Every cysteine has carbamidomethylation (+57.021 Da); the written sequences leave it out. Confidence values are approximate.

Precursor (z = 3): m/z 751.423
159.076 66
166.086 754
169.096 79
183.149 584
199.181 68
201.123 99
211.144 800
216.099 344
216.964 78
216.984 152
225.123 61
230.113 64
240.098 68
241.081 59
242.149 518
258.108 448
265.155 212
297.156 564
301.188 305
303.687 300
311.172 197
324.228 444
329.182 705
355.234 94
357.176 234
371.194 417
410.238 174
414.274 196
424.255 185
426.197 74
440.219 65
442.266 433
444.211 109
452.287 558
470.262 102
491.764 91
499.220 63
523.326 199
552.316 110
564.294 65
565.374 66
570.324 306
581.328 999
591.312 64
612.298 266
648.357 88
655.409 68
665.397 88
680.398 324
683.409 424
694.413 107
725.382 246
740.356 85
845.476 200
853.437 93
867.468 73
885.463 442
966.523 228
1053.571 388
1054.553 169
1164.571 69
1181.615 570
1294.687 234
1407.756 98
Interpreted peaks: 166.086 -> y1 +F, 265.155 -> y2 +V, 845.476 -> y7, 159.076 -> b2 +SA, 216.099 -> b3 +G, 329.182 -> b4 +L, 442.266 -> b5 +I, 570.324 -> b6 +Q, 683.409 -> b7 +I, 885.463 -> b9 +SD, 1181.615 -> b12 +PAQ, 311.172 -> b4-H2O, 424.255 -> b5-H2O, 552.316 -> b6-H2O, 665.397 -> b7-H2O, 301.188 -> a4, 414.274 -> a5, 655.409 -> a7, 242.149 -> int AGL, 297.156 -> int PAQ, 324.228 -> int LLP, 355.234 -> int LIQ, 357.176 -> int QEV, 371.194 -> int IQE, 410.238 -> int PAQL, 444.211 -> int QISD, 452.287 -> int QLLP, 470.262 -> int IQEV, 523.326 -> int PAQLL, 581.328 -> int PIIQE, 680.398 -> int PIIQEV
Possible sequences:
  SAGLIQISDPAQLLPIIQEVF - 99%
Modifications: none; Elemental formula: C104H170N24O31; Theoretical neutral mass: 2251.2464 Da; Intensity explained: 65%; Backbone bonds with an ion: 11 of 20; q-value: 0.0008; Protein match: Aspartyl/glutamyl-tRNA(Asn/Gln) amidotransferase subunit B (gatB, Q8DSG6); Location: 408-428; Organism: Streptococcus mutans; Termini: one end was not made by the enzyme; Order not fixed by the main ion series: S1-A2, S8-D9, P10-Q12, P15-E19

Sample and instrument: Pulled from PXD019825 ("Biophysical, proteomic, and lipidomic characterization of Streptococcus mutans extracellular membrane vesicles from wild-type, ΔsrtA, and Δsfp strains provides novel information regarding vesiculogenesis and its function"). The sample under study is from Streptococcus mutans serotype C. Experimental condition: material: cytoplasmic membrane; medium: Terleckyj defined medium; genotype: wild type. The protein sample was treated with trypsin for digestion. The mass spectrometer was Q Exactive HF.